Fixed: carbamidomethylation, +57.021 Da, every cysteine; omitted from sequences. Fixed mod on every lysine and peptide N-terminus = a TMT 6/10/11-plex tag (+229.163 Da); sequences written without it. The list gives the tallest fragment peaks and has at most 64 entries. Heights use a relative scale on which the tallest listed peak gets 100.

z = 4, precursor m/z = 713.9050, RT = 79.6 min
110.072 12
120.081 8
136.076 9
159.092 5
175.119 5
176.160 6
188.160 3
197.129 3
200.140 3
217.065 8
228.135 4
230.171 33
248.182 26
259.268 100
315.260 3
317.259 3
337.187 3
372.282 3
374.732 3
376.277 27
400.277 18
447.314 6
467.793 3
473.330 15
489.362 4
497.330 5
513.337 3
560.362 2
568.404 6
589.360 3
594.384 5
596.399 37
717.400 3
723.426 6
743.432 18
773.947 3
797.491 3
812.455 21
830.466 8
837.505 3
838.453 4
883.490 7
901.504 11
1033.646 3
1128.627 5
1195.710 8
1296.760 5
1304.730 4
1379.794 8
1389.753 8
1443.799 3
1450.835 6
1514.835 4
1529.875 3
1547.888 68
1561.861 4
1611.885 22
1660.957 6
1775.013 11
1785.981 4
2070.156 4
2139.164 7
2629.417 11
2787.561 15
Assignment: GLPVM(ox)SAINLPAM(ox)TKDEFAK
Reliability: 0.99
Elemental formula: C119[13C]12H217N26[15N]3O36S2 | Calculated mass: 2851.5796 Da | Mass error: +4.0 ppm | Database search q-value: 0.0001 | From protein: D-3-phosphoglycerate dehydrogenase (serA, P35136) | Taxon: Bacillus subtilis | Measured neutral mass: 2851.591 Da
Explained peaks:
110.072 12 ?
120.081 8 imm F
136.076 9 ?
159.092 5 ?
175.119 5 ?
176.160 6 ?
188.160 3 ?
197.129 3 ?
200.140 3 ?
217.065 8 ?
228.135 4 ?
230.171 33 tag ion
248.182 26 ?
259.268 100 ?
315.260 3 ?
317.259 3 ?
337.187 3 ?
372.282 3 a2
374.732 3 ?
376.277 27 y1
400.277 18 b2
447.314 6 y2
467.793 3 ?
473.330 15 ?
489.362 4 ?
497.330 5 b3
513.337 3 ?
560.362 2 ?
568.404 6 a4
589.360 3 y6-H2O^2
594.384 5 y3
596.399 37 b4
717.400 3 ?
723.426 6 y4
743.432 18 b5
773.947 3 ?
797.491 3 ?
812.455 21 b6-H2O
830.466 8 b6
837.505 3 b7-CH4SO
838.453 4 y5
883.490 7 b7-H2O
901.504 11 b7
1033.646 3 ?
1128.627 5 b9
1195.710 8 y6
1296.760 5 y7
1304.730 4 ?
1379.794 8 y8-CH4SO
1389.753 8 ?
1443.799 3 y8
1450.835 6 y9-CH4SO
1514.835 4 y9
1529.875 3 ?
1547.888 68 y10-CH4SO
1561.861 4 ?
1611.885 22 y10
1660.957 6 ?
1775.013 11 y12-CH4SO
1785.981 4 ?
2070.156 4 ?
2139.164 7 ?
2629.417 11 ?
2787.561 15 ?

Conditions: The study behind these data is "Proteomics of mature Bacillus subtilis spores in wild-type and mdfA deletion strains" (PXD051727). The sample was taken from Bacillus subtilis PY79. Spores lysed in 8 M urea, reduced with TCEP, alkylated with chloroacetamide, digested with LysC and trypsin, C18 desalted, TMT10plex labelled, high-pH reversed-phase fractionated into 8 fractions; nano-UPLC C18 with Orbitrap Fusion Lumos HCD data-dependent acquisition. Experimental condition: strain: PY79; material: mature spores; extract: high pH reversed-phase peptide fraction; fraction: 6. Digestion of the proteins employed trypsin.